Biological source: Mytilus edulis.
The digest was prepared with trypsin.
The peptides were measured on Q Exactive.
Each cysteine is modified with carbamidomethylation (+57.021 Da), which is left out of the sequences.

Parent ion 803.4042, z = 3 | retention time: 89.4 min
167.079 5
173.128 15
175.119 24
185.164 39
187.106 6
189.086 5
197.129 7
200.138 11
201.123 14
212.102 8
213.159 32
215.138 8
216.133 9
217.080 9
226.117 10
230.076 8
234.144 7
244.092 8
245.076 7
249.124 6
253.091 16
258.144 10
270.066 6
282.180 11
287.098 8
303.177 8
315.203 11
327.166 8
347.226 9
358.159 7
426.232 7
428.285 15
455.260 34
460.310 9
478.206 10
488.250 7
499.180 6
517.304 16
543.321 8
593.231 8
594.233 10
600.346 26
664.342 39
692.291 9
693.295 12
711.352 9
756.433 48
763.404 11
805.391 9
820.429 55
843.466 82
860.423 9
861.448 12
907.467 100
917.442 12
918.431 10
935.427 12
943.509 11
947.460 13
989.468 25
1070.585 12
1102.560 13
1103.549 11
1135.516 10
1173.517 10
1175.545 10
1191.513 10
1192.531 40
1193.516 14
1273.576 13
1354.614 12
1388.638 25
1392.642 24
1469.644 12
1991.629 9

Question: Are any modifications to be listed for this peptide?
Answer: Yes, it carries oxidation on M18.

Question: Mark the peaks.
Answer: y1 = 175.119, b2 = 216.133, internal LSG = 258.144, internal GND = 287.098, y2 = 303.177, b3 = 315.203, internal DEL = 358.159, b4 = 428.285, y4 = 517.304, y5-CH4SO = 600.346, y5 = 664.342, y7-CH4SO = 756.433, y6 = 763.404, y7 = 820.429, y8-CH4SO = 843.466, b8 = 860.423, y8 = 907.467, y17-H2O^2+ = 917.442, b9 = 989.468, b10 = 1102.560, b13 = 1388.638

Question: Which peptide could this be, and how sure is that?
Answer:
#1 SKVIESTDELGNDLSGVM(ox)TLQR [high, 99%]

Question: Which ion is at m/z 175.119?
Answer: The peak at m/z 175.119 comes from y1, that is, the last residue (R), charge 1+.

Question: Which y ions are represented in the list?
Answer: y1, y2, y4, y5, y6, y7 and y8.

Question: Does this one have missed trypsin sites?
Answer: Yes, 1; the enzyme did not cut after K2.

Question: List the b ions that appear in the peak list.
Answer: b2, b3, b4, b8, b9, b10 and b13.